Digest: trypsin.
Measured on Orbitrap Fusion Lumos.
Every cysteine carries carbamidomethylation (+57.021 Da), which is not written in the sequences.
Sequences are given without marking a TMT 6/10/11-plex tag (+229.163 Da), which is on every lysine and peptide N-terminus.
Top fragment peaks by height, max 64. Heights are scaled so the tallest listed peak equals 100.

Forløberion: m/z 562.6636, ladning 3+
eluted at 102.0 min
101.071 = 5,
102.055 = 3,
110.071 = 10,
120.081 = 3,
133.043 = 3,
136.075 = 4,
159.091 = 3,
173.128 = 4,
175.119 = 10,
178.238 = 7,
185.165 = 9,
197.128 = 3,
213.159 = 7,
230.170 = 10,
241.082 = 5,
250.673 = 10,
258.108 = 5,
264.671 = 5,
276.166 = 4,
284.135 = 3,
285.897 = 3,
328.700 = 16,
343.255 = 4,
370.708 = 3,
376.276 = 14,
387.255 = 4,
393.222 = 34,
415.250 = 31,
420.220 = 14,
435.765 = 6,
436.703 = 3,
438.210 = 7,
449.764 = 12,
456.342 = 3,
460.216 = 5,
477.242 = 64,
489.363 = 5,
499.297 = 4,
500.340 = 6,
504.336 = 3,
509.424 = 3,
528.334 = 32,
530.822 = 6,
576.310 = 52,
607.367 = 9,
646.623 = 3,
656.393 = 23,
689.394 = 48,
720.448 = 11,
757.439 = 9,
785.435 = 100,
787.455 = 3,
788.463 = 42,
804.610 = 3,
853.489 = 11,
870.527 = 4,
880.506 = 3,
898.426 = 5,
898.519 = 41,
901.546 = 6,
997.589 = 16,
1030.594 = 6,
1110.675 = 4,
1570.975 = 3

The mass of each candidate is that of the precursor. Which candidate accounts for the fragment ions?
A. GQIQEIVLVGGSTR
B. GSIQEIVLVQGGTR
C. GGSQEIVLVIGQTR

Choice A (GQIQEIVLVGGSTR). How many b and y ions does each candidate match? 16 for A, 3 for B and 2 for C.

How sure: 99%
Interpreted peaks:
785.435  b5
477.242  y5
576.310  y6
689.394  y7
788.463  y8
898.519  b6
528.334  b3
415.250  b2
656.393  b4
997.589  b7
420.220  y4
175.119  y1
230.170  cleaved tag
185.165  int. IV-CO
757.439  a5
213.159  int. IV
500.340  a3
901.546  y9
1030.594  y10
101.071  imm(Q)
258.108  int. QE
460.216  y5-NH3
387.255  a2
870.527  a6
276.166  y2
1110.675  b8
102.055  imm(E)
880.506  b6-H2O